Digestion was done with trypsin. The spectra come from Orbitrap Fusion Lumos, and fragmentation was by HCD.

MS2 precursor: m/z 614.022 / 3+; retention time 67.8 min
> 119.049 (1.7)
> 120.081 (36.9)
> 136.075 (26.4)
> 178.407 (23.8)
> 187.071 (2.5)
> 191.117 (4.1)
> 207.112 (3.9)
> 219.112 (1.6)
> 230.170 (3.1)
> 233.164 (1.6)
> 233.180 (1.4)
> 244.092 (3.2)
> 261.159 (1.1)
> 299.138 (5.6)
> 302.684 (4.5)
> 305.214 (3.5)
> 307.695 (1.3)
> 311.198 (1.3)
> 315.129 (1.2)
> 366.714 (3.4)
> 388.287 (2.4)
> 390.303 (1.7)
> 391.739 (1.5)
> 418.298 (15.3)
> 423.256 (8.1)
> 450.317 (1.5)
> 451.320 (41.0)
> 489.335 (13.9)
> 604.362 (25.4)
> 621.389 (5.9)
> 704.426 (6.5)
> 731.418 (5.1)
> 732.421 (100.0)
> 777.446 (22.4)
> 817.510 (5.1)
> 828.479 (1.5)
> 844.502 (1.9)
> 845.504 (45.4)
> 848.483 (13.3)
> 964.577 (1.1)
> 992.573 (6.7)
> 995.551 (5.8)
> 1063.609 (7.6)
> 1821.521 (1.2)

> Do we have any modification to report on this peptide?
Yes, it carries a TMTpro tag on the N-terminus and a TMTpro tag on K10.

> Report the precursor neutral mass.
The neutral mass is 1839.044 Da, from (m/z − 1.00728) × 3.

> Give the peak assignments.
[(451.320, "y1 +K[+304.2071]"), (307.695, "y2^2 +Y"), (777.446, "y3 +Y"), (848.483, "y4 +A"), (995.551, "y5 +F"), (418.298, "b1 +[+304.2071]-L"), (489.335, "b2 +A"), (604.362, "b3 +D"), (732.421, "b4 +Q"), (845.504, "b5 +I"), (992.573, "b6 +F"), (1063.609, "b7 +A"), (828.479, "b5-NH3"), (390.303, "a1"), (704.426, "a4"), (817.510, "a5"), (964.577, "a6"), (187.071, "AD internal"), (191.117, "FA-CO internal"), (219.112, "FA internal"), (233.164, "IF-CO internal"), (244.092, "DQ internal"), (261.159, "IF internal"), (315.129, "ADQ internal"), (120.081, "imm F"), (136.075, "imm Y"), (305.214, "tag ion")]

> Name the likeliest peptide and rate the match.
[+304.2071]-LADQIFAYYK[+304.2071] [0.99]

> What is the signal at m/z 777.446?
m/z 777.446 is y3: the last 3 residues (YYK), charge 1+.